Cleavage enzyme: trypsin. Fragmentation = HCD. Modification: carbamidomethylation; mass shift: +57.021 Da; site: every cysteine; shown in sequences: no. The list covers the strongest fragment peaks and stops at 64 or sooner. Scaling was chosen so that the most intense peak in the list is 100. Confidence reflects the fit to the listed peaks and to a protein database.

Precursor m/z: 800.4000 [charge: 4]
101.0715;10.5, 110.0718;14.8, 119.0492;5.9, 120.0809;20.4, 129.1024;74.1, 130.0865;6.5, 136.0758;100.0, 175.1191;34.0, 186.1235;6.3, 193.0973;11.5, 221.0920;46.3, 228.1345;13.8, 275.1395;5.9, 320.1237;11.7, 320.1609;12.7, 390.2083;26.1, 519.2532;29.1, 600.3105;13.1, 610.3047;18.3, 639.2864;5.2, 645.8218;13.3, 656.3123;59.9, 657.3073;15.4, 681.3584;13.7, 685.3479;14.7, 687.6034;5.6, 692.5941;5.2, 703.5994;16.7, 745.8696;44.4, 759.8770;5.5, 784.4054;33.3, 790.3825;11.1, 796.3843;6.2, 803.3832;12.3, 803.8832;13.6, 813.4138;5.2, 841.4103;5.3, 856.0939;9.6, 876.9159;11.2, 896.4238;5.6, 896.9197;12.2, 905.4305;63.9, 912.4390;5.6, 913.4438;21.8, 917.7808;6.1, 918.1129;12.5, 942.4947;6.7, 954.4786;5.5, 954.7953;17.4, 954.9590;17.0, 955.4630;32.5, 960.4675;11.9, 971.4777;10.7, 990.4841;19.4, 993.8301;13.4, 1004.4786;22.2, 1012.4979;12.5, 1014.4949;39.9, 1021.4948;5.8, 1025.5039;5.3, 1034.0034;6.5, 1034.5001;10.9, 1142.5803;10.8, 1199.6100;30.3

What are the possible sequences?
- YGVQADRVDKSAVGFDYQGKTEKHESQR	90%

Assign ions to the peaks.
mz,ion
101.0715,imm. Q
110.0718,imm. H
120.0809,imm. F
136.0758,imm. Y
175.1191,y1+
186.1235,int. GK
193.0973,a2+
221.0920,b2+
228.1345,int. VQ
320.1237,int. GFD
320.1609,b3+
390.2083,y3+
519.2532,b5+
600.3105,y10++
610.3047,b11++
639.2864,y5-NH3+
645.8218,b12++
656.3123,y5+
745.8696,y12++
784.4054,y6+
790.3825,b7+
803.3832,y13++
803.8832,y13++ iso1
876.9159,y14++
896.4238,y7-NH3+
896.9197,y15-NH3++
905.4305,y15++
913.4438,y7+
917.7808,y24+++
918.1129,y24+++ iso1
954.9590,y16++
955.4630,y16++ iso1
960.4675,y25+++
990.4841,y17++
1004.4786,b9+
1012.4979,y27+++
1014.4949,y8+
1034.0034,y18++
1034.5001,y18++ iso1
1142.5803,y9+
1199.6100,y10+

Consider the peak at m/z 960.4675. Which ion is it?
You are looking at y25+++ at m/z 960.4675, which corresponds to the last 25 residues (QADRVDKSAVGFDYQGKTEKHESQR), charge 3+.

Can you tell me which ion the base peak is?
m/z 136.0758: imm. Y, the immonium ion of tyrosine.

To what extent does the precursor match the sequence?
Using the theoretical m/z of 800.3945, one obtains an error of +6.8 ppm.

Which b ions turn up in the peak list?
b2, b3, b5, b7, b9, b11 and b12.